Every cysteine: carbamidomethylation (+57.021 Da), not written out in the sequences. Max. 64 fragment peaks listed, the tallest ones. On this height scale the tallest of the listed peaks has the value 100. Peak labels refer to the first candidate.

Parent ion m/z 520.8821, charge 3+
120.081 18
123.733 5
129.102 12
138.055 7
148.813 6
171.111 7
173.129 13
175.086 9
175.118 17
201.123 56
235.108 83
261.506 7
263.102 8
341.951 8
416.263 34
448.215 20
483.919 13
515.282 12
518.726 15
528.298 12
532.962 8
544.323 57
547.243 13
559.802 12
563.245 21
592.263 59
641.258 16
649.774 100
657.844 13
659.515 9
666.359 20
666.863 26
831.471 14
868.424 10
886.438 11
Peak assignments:
120.081  F immonium
175.118  y1
235.108  a2
263.102  b2
518.726  y8 2+
592.263  y9 2+
641.258  y10-NH3 2+
649.774  y10 2+
Candidates:
1. DFDFCREMNGNR - fairly confident
Formula: C63H93N21O22S2; Calculated mass: 1559.6245 Da; Explained intensity: 42%; Protein: SR-related and CTD-associated factor 8 (SCAF8, Q9UPN6); Position in protein: 1166-1177; Protein's organism: Homo sapiens; Measured neutral mass: 1559.624 Da; Order taken from the database: D1-F2, C5-N11

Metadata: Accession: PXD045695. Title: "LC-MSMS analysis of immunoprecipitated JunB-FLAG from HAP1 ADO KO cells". Organism: Homo sapiens. Recorded for this sample: strain: HAP1; material: cells; genotype: ADO knockout, transfected with JUNB-FLAG plasmid; health: chronic myelogenous leukemia derived cell line; treatment: non-targeting control siRNA; dose: 25 nM siRNA; medium: IMDM; extract: JUNB-FLAG immunoprecipitation (Flag-Trap), Arg-C digest. Fragment spectra were generated by HCD and measured on Orbitrap Eclipse.